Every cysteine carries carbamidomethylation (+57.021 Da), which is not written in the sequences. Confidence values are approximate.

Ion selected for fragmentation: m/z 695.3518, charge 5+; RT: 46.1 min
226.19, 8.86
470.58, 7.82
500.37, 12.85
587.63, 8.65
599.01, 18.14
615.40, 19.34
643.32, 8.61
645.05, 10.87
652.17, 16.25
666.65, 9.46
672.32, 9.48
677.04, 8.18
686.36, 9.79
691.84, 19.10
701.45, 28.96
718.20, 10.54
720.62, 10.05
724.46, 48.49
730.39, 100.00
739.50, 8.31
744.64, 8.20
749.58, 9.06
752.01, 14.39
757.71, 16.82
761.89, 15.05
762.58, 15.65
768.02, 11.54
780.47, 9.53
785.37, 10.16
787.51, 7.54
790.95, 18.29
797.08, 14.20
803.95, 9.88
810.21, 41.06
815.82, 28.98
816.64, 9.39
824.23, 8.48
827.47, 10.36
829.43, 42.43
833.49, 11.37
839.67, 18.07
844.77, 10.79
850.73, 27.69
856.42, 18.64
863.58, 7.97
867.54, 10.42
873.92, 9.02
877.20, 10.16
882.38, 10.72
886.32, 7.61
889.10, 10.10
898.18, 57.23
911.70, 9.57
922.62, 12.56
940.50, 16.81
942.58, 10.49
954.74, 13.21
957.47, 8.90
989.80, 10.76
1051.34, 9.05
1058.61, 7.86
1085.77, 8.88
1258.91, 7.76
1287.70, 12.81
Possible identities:
1. SSPAKTQPPPIRNLHQSNFSLSGAQVDDNNPR: probable, 90%
Modifications: none; Molecular formula: C147H234N48O50; Error: -0.5 ppm; Cleavages seen: 8 of 31; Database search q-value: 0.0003; Order not fixed by the main ion series: S1-L14, H15-Q16, S17-F19, S20-A24, N29-R32
Peak assignments:
- 500.37: y4+
- 615.40: y5+
- 691.84: parent-H2O^5
- 701.45: b19+++
- 730.39: y6+
- 744.64: b14++
- 780.47: b8-NH3+
- 829.43: y7+
- 877.20: b16++
- 911.70: b17-H2O++
- 940.50: y8-NH3+
- 957.47: y8+
- 1051.34: b19++
- 1258.91: b24++

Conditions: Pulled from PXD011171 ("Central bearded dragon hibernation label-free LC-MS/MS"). This sample is of Pogona vitticeps origin. Digest: trypsin. Instrument for these spectra: Orbitrap Fusion Lumos. MS2 resolution: low (0.5 m/z tolerance).